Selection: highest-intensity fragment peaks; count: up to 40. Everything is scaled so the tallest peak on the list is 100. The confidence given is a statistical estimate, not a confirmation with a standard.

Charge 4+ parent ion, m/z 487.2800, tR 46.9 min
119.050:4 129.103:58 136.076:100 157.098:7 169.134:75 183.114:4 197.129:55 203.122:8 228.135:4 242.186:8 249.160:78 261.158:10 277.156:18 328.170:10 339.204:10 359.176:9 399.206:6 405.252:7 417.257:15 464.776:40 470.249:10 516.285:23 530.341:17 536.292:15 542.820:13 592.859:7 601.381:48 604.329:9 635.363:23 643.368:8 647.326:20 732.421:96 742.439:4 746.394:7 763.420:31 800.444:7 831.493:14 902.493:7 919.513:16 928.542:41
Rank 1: YLKMVQVGVPVMAIRNK [probable, 90%]
Elemental formula: C88H152N24O21S2
Calculated mass: 1945.1005 Da
Error: -4.9 ppm
From protein: WASH complex subunit 3 (WASHC3, Q9Y3C0)
Stretches of unproven order: Y1-L2, N16-K17
What each peak is: {"261.158": "y2", "417.257": "y3", "530.341": "y4", "601.381": "y5", "732.421": "y6", "831.493": "y7", "928.542": "y8", "464.776": "y8^2+", "542.820": "y10^2+", "277.156": "b2", "405.252": "b3", "536.292": "b4", "635.363": "b5", "763.420": "b6", "919.513": "b8", "129.103": "y1-18", "746.394": "b6-17", "902.493": "b8-17", "249.160": "a2", "157.098": "internal VG", "169.134": "internal VP-28", "197.129": "internal VP", "228.135": "internal VQ", "242.186": "internal LK", "328.170": "internal PVM", "359.176": "internal MVQ", "399.206": "internal PVMA", "136.076": "imm(Y)"}

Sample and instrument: Taxon: Homo sapiens. Digestion protease: trypsin. These are HCD spectra.